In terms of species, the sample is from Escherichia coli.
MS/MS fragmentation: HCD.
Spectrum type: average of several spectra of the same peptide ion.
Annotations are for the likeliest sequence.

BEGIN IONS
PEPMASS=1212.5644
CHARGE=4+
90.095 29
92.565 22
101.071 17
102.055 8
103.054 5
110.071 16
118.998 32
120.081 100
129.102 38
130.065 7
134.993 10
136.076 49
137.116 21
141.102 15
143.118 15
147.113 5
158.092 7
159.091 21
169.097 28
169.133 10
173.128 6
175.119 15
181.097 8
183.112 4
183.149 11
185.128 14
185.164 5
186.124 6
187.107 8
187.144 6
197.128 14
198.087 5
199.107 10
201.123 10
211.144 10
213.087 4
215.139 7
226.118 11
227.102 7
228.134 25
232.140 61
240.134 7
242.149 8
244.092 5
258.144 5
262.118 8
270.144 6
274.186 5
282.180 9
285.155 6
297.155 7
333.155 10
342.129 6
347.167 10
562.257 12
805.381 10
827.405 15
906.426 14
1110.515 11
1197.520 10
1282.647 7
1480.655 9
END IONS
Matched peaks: imm(F) (120.08); y2 (232.14); imm(Y) (136.08); imm(Q) (101.07); y1 (175.12); y9 (906.43); y5 (562.26); y11 (1110.52); b11 (1197.52); y8 (805.38); y3 (347.17); NFA internal (333.16); y15 (1480.66); imm(E) (102.06); GVT-18 internal (240.13); y1-17 (158.09); GLN internal (285.16); GVT internal (258.14); GEG internal (244.09)
Hits:
1. GNGFATYRNTDFFGLVDGLNFAVQYQGKN(+0.98)GNPSGEGFTSGVTNN(+0.98)GR [0.35]
2. GNGFATYRNTDFFGLVDGLNFAVQYQGKNGN(+0.98)PSGEGFTSGVTNN(+0.98)GR [0.10]
3. GNGFATYRNTDFFGLVDGLN(+0.98)FAVQYQGKNGNPSGEGFTSGVTNN(+0.98)GR [0.05]
4. GN(+0.98)GFATYRNTDFFGLVDGLNFAVQYQGKNGNPSGEGFTSGVTNN(+0.98)GR [0.05]